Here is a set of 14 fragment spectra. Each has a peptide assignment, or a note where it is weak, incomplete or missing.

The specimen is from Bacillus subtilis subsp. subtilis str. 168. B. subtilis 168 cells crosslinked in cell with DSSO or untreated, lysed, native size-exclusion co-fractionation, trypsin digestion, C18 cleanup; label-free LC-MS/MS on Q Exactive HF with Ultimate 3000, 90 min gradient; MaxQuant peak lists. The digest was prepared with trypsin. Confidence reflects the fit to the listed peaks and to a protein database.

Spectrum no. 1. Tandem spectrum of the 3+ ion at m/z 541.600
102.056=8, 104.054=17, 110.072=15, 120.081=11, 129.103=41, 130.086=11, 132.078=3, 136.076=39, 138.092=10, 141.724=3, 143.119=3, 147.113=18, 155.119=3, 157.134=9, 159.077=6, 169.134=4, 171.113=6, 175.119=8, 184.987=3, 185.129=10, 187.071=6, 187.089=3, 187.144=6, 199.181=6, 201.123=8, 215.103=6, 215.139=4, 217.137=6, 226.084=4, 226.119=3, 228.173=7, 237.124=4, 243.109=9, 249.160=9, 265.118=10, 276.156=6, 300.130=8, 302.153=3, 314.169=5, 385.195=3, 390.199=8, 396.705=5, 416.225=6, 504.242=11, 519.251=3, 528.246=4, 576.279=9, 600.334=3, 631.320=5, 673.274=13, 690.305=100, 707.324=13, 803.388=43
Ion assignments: imm E (102.056), imm M (104.054), y1-H2O+ (129.103), y1-NH3+ (130.086), imm Y (136.076), int LG-CO (143.119), y1+ (147.113), int GE-CO (159.077), int LG (171.113), int GE (187.071), y3-NH3++ (187.089), int NQ (243.109), a2+ (249.160), y2+ (276.156), int NQG (300.130), int GMI (302.153), y3+ (390.199), y4+ (504.242), b4+ (519.251), b5+ (576.279), y6-NH3+ (673.274), y6+ (690.305), b6+ (707.324), y7+ (803.388)
Leading candidate: LYNQGMILGENNEK (confident)
Theoretical neutral mass: 1621.7770 Da
Residues the ladder does not order: L1-Q4, G9-E10

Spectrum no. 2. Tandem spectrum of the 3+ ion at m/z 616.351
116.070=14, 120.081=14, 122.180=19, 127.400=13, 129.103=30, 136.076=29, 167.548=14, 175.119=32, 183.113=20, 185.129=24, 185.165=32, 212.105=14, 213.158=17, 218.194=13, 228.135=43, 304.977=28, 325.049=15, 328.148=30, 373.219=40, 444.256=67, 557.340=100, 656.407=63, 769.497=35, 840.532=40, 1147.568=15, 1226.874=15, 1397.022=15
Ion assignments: imm Y (136.076), y1+ (175.119), int GPG (212.105), b5+ (557.340), b6+ (656.407)
Leading candidate: DLSKIVVAKGPGSYTGVR (possible)

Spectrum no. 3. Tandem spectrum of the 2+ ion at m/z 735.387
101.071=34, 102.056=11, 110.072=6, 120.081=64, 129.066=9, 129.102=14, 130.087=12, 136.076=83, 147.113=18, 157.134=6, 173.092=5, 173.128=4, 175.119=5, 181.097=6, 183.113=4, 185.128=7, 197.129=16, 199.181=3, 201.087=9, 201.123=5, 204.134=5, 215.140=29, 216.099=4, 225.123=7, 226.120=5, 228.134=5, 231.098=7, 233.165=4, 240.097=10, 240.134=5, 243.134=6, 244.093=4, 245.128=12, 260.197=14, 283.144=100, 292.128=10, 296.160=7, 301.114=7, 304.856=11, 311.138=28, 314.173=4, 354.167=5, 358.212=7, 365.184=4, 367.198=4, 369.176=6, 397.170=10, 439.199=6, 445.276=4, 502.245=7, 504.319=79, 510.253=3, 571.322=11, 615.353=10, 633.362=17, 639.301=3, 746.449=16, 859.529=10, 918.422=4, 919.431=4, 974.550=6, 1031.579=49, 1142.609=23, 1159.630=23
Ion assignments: imm Q (101.071), imm E (102.056), imm F (120.081), y1-H2O+ (129.102), y1-NH3+ (130.087), imm Y (136.076), y1+ (147.113), int LE-CO (215.140), int LE-H2O (225.123), int LE (243.134), int PF (245.128), y2+ (260.197), a2+ (283.144), int YQ (292.128), int QGD (301.114), b2+ (311.138), int PFI (358.212), b3+ (439.199), y4+ (504.319), y10-H2O++ (571.322), y5-H2O+ (615.353), y5+ (633.362), y6+ (746.449), y7+ (859.529), y8+ (974.550), y9+ (1031.579), y10-NH3+ (1142.609), y10+ (1159.630)
Leading candidate: FYQGDLLEPFIK (confident)
Theoretical neutral mass: 1468.7602 Da
Residues the ladder does not order: F1-Y2, P9-F10

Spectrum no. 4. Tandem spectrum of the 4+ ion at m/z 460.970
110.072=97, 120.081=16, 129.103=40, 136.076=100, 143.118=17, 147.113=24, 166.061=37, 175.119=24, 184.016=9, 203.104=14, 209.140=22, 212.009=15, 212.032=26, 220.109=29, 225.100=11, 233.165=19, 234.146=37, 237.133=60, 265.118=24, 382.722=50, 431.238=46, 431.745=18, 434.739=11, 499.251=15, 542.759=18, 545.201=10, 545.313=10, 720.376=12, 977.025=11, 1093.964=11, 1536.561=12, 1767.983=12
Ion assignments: imm H (110.072), y1-H2O+ (129.103), imm Y (136.076), y1+ (147.113), a2+ (209.140), int SH (225.100), b2+ (237.133), y9++ (542.759), int HYED (545.201), y4+ (545.313)
Leading candidate: VHYEDISHADENRQK (probable)
Theoretical neutral mass: 1839.8500 Da
Residues the ladder does not order: V1-H2, Y3-I6, S7-E11, N12-Q14

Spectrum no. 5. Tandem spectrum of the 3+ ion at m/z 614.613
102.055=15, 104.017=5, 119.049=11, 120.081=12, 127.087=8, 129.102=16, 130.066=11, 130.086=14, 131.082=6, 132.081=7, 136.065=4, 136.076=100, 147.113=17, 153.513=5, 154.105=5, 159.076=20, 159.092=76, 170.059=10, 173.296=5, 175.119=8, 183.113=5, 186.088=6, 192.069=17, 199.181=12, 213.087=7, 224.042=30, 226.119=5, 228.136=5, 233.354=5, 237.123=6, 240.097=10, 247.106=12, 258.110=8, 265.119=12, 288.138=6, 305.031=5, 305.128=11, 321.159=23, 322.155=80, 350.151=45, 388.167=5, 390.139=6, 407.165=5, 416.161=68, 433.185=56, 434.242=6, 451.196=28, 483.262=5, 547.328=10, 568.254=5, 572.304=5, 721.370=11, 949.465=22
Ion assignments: a1+ (102.055), y1-H2O+ (129.102), y1-NH3+ (130.086), imm Y (136.076), y1+ (147.113), b2-H2O+ (240.097), b2+ (258.110), y2+ (321.159), y3+ (434.242), y4+ (547.328), y5+ (721.370), y7+ (949.465)
Leading candidate: EQEQTNYPMC[+71.0371]LLC[+71.0371]K (probable)

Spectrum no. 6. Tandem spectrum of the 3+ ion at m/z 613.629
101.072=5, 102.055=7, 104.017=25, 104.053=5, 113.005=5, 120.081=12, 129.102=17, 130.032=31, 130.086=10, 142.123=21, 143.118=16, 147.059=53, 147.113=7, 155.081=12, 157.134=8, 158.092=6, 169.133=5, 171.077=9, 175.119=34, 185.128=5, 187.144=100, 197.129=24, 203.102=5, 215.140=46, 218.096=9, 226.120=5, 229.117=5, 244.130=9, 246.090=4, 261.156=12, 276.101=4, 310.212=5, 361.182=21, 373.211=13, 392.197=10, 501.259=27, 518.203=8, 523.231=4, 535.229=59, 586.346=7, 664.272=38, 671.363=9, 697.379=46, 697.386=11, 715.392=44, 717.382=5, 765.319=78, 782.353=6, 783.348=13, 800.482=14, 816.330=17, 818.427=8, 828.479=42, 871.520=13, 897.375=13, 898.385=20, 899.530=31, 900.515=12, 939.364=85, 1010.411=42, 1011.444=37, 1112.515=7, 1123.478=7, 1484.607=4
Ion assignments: imm F (120.081), y1-H2O+ (129.102), y1-NH3+ (130.086), y1+ (147.113), b2+ (203.102), b4+ (373.211)
Leading candidate: TTAVNLTNPFTDDTNSK (possible)

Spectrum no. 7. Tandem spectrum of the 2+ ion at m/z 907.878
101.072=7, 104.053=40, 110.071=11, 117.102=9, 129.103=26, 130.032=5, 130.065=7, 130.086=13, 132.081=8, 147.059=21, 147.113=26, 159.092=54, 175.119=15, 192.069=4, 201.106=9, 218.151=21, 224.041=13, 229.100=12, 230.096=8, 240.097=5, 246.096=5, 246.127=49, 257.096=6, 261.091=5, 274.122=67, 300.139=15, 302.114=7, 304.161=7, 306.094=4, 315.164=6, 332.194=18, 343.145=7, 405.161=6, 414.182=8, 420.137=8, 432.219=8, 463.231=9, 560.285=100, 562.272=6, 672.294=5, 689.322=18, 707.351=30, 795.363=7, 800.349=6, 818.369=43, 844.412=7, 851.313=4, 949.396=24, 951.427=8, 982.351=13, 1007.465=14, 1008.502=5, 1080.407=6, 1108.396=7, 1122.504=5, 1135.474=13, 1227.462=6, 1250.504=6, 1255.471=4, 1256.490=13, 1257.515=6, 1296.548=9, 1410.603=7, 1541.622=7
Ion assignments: imm M (104.053), imm H (110.071), y1-H2O+ (129.103), y1-NH3+ (130.086), y1+ (147.113), int PM-CO (201.106), y2+ (218.151), int PM (229.100), a2+ (246.127), b2+ (274.122), int C[+71.0371]M (306.094), y3-NH3+ (315.164), y3+ (332.194), int PMN (343.145), b3+ (405.161), int PMNA (414.182), int C[+71.0371]MN (420.137), y4+ (463.231), y5+ (560.285), y6+ (707.351), y7+ (844.412), y8+ (1007.465), a8+ (1080.407), b8+ (1108.396), y9+ (1122.504), b9+ (1255.471), y10+ (1296.548), y11+ (1410.603), y12+ (1541.622)
Leading candidate: VC[+71.0371]MNC[+71.0371]DYHFPMNAK (probable)

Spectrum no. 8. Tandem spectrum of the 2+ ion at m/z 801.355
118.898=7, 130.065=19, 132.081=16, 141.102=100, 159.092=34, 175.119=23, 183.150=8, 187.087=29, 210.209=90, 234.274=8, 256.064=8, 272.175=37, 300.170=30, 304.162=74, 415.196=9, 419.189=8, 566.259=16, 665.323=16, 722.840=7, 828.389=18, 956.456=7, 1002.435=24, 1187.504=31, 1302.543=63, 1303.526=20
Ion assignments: imm W (159.092), y1+ (175.119), a2+ (272.175), b2+ (300.170), y2+ (304.162), b3+ (415.196), y3+ (419.189), y4+ (566.259), y5+ (665.323), y6+ (828.389), y7+ (1002.435), y10+ (1302.543)
Leading candidate: LWDGQC[+71.0371]YVFDER (probable)

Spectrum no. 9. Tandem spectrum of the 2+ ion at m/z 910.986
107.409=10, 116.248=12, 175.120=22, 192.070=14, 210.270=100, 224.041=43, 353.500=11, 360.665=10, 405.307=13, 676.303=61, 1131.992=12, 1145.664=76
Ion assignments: y1+ (175.120), b5+ (676.303), y10+ (1145.664)
Leading candidate: ERFQDYPINIGLLSR (possible)

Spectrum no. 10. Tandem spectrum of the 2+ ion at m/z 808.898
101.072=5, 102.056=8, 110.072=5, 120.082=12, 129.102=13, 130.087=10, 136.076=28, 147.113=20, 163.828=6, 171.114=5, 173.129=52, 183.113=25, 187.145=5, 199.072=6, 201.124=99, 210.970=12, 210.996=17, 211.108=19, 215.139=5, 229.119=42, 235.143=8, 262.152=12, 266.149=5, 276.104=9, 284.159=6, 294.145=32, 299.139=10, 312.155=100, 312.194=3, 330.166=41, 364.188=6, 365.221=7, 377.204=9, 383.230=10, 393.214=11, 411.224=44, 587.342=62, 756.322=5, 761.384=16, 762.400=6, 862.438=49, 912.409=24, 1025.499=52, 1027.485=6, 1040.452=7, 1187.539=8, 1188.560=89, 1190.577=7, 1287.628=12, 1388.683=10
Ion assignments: a1+ (102.056), y1-H2O+ (129.102), y1-NH3+ (130.087), imm Y (136.076), y1+ (147.113), int LT-CO (187.145), a2+ (201.124), b2-H2O+ (211.108), int LT (215.139), b2+ (229.119), int TC[+71.0371] (276.104), b3-H2O+ (312.155), int PLT (312.194), b3+ (330.166), int TVY (364.188), y3+ (377.204), b4-H2O+ (411.224), y5+ (587.342), y6+ (761.384), y7+ (862.438), y8+ (1025.499), y9+ (1188.560), y10+ (1287.628), y11+ (1388.683)
Leading candidate: EVTVYYTC[+71.0371]PLTEK (probable)

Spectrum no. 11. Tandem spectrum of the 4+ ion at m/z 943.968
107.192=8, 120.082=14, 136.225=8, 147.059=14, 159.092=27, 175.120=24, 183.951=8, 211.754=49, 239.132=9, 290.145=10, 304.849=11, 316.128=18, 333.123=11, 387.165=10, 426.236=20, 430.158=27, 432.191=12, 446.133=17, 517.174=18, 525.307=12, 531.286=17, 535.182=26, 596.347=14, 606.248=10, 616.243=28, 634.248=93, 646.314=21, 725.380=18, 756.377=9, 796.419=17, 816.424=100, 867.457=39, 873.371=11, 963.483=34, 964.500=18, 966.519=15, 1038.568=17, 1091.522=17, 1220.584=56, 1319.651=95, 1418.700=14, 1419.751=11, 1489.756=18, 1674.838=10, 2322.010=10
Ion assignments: imm F (120.082), imm W (159.092), y1+ (175.120), y2+ (290.145), int WE (316.128), int SC[+71.0371]A (333.123), int AWE (387.165), int PAASV (426.236), int SC[+71.0371]AV (432.191), b4-H2O+ (446.133), b5-H2O+ (517.174), y4+ (531.286), b5+ (535.182), a6+ (606.248), b6-H2O+ (616.243), b6+ (634.248), y5+ (646.314), y7+ (816.424), b9+ (873.371), y8+ (963.483), y10+ (1220.584), y11+ (1319.651), y12+ (1418.700), y13+ (1489.756), y15+ (1674.838)
Leading candidate: SDSC[+71.0371]AVPAASVVAEAAVAWEIANAVVEQFGLDQIDR (probable)

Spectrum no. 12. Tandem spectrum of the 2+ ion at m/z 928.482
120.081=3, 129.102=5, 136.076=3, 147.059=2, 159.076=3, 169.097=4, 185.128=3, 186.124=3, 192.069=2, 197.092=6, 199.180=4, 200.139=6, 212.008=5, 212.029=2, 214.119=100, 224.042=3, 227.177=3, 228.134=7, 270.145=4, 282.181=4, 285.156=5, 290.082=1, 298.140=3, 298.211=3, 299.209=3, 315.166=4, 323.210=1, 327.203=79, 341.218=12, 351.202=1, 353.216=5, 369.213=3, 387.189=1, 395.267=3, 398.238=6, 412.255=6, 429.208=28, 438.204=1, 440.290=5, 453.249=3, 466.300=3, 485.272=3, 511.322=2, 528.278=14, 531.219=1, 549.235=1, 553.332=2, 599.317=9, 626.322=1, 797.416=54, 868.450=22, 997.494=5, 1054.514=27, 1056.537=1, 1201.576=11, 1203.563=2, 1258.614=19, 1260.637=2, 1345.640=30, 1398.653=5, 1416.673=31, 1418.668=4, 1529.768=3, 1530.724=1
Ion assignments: imm F (120.081), y1-H2O+ (129.102), imm Y (136.076), int PA (169.097), int AI (185.128), a2+ (186.124), b2-NH3+ (197.092), int II-CO (199.180), int NI-CO (200.139), b2+ (214.119), int II (227.177), int NI (228.134), a3+ (299.209), b3+ (327.203), int NII (341.218), int NIIG (398.238), b4+ (440.290), y13-H2O+ (1398.653), y13+ (1416.673), y14+ (1529.768)
Leading candidate: VNIIGFTAIGDPAYNYK (possible)

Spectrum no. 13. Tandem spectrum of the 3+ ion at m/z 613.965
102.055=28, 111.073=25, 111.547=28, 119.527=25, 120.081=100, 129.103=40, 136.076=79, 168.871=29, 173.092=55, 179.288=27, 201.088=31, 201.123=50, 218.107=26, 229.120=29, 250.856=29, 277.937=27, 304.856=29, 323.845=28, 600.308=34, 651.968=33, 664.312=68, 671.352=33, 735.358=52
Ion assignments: imm E (102.055), y1-H2O+ (129.103), imm Y (136.076), a2+ (173.092), b2+ (201.088), y2-NH3+ (201.123), y8-CH4SO+ (600.308), y8+ (664.312), y9-CH4SO+ (671.352), y9+ (735.358)
Leading candidate: AETVAYEDLLAGGGM(ox)AGAK (possible)

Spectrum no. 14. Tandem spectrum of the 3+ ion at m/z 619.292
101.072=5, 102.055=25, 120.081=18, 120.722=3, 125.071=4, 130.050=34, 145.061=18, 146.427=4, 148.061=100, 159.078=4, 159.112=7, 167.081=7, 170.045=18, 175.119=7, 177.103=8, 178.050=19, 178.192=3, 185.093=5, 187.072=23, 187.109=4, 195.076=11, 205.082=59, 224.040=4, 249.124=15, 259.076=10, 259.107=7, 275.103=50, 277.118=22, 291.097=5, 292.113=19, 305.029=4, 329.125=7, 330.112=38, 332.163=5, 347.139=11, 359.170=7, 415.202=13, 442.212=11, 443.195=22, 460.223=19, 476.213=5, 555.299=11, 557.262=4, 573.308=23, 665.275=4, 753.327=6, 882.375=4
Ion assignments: imm E (102.055), imm F (120.081), y1-H2O+ (130.050), b2+ (145.061), y1+ (148.061), y2-H2O+ (187.072), y2+ (205.082)
Leading candidate: SGGSFRC[+71.0371]C[+71.0371]TMPLIRGE (possible)